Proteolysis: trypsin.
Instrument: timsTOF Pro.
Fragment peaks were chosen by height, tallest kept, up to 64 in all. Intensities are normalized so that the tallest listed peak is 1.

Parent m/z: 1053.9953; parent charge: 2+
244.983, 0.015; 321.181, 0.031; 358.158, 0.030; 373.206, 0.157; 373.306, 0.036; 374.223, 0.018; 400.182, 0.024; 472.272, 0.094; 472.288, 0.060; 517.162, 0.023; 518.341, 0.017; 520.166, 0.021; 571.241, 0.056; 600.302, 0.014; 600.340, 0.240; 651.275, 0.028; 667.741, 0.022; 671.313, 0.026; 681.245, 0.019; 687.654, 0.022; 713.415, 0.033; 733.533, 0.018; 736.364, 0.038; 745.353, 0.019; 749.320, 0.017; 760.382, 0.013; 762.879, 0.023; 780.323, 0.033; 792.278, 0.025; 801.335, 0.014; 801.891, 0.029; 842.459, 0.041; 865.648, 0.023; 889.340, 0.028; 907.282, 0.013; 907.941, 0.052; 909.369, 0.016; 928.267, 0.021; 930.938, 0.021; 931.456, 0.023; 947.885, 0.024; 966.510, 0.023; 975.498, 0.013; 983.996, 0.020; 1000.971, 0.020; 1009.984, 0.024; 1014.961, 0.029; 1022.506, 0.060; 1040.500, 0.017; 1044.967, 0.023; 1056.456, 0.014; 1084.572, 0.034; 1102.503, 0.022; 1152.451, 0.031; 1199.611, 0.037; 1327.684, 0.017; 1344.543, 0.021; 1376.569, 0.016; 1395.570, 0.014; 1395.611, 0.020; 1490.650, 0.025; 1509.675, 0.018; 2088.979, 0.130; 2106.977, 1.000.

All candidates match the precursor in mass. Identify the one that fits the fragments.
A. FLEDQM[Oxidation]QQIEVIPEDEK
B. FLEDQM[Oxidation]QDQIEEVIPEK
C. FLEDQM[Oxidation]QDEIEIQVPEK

Pick C, FLEDQM[Oxidation]QDEIEIQVPEK. Number of matched b and y ions: 5 for A, 7 for B and 12 for C.

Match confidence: confident
Fragment assignments:
y3: 373.206
y4: 472.272
y5: 600.340
y6: 713.415
y7: 842.459
y9: 1084.572
y10: 1199.611
y10^2: 600.302
y11: 1327.684
y13^2: 801.891
b6: 780.323
b9: 1152.451
b11-H2O: 1376.569
b12-NH3: 1490.650
p: 2106.977
int LED: 358.158
int EDQM[Oxidation]: 520.166